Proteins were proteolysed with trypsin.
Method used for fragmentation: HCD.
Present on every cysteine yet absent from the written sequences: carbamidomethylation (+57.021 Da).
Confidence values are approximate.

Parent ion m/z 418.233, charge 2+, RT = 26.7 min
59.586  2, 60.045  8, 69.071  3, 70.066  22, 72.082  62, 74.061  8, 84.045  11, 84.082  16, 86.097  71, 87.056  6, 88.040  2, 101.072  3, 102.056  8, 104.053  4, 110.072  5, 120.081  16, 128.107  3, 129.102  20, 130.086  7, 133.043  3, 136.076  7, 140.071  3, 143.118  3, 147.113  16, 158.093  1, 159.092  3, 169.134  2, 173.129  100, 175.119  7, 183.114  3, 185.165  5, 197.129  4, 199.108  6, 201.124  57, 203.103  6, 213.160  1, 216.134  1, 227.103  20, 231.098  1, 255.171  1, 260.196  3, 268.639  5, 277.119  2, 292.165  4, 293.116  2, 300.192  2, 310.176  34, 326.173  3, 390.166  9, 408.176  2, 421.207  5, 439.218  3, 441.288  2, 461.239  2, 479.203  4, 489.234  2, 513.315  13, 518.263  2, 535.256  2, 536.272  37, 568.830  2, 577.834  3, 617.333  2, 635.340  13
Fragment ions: 173.129 = a2, 86.097 = imm L/I, 72.082 = imm V, 201.124 = b2, 536.272 = y4, 310.176 = y2, 70.066 = imm P, 227.103 = internal-PE, 129.102 = y1-18, 147.113 = y1, 84.082 = imm K-17, 635.340 = y5, 84.045 = imm E-18, 390.166 = internal-PEY, 60.045 = a1, 102.056 = imm E, 136.076 = imm Y, 130.086 = y1-17, 199.108 = internal-PE-28, 268.639 = y4(2+), 421.207 = y3-18, 185.165 = internal-LV-28, 197.129 = internal-VP, 292.165 = y2-18, 439.218 = y3, 326.173 = internal-VPE, 183.114 = b2-18, 293.116 = internal-EY, 617.333 = y5-18, 169.134 = internal-VP-28, 300.192 = b3, 489.234 = internal-VPEY, 518.263 = y4-18, 213.160 = internal-LV
Likeliest peptide: SLVPEYK
Certainty: very high
Modifications: none | Elemental formula: C39H62N8O12 | Calculated monoisotopic mass: 834.4487 Da | Share of listed intensity explained: 83% | Backbone bonds with an ion: 5 of 6 | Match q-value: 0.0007 | Residues whose order the peaks leave open: S1-L2